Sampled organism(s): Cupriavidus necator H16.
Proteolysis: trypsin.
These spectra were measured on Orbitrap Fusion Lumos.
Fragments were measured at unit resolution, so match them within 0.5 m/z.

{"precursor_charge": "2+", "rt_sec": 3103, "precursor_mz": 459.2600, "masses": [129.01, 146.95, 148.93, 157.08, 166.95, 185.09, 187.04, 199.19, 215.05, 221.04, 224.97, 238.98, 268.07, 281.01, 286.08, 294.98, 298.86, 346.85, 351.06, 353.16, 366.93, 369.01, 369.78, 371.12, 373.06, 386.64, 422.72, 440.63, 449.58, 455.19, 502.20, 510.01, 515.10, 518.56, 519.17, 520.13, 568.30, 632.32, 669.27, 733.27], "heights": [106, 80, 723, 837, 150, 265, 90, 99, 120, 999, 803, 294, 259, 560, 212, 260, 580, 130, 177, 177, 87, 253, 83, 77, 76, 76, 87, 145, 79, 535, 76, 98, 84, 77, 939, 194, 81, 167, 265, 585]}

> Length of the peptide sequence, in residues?
The peptide is 9 residues long.

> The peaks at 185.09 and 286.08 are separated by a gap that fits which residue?
A residue mass of 101.05, that of threonine (T), matches the observed gap of 100.99.

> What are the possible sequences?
{"AITLPAGM[Oxidation]K": "99%"}

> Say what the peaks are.
146.95 (y(1)); 351.06 (y(3)); 519.17 (y(5)); 632.32 (y(6)); 733.27 (y(7)); 185.09 (b(2)); 286.08 (b(3)); 129.01 (y(1)-H2O); 502.20 (y(5)-NH3); 166.95 (b(2)-H2O); 268.07 (b(3)-H2O); 157.08 (a(2)); 371.12 (a(4)); 520.13 (y(5) isotope)

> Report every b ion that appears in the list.
b2 and b3.